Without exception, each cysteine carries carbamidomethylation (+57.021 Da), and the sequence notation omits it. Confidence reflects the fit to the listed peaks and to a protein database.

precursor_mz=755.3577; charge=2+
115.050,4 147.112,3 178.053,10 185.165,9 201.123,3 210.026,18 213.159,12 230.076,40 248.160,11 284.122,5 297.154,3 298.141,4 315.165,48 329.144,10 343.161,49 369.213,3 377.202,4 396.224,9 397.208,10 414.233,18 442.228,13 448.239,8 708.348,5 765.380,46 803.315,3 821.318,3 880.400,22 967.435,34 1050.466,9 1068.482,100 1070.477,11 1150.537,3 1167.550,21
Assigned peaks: 115.050 = b(2), 147.112 = y(1), 185.165 = LV-CO internal, 201.123 = VT internal, 213.159 = LV internal, 230.076 = b(3), 248.160 = y(2), 315.165 = a(4), 343.161 = b(4), 377.202 = y(3), 414.233 = a(5), 442.228 = b(5), 448.239 = y(4), 708.348 = y(6), 765.380 = y(7), 880.400 = y(8), 967.435 = y(9), 1050.466 = y(10)-H2O, 1068.482 = y(10), 1167.550 = y(11)
Likeliest peptide: GGDLVTSDGPYAETK, confident
Mods: none | Precursor mass error: +0.9 ppm | Bond coverage: 12 of 14 | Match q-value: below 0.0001 | Protein: YCII-related domain-containing protein (RAM_47100, A0A9R0P7Z0) | Protein positions: 60-74 | Taxon: Amycolatopsis mediterranei | Residues whose order the peaks leave open: P10-Y11

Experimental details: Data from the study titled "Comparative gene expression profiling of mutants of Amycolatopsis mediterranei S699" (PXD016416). Material from Amycolatopsis mediterranei S699 was analysed. Conditions of this sample: material: cells. Proteins were digested with trypsin. Mass spectrometer: Q Exactive.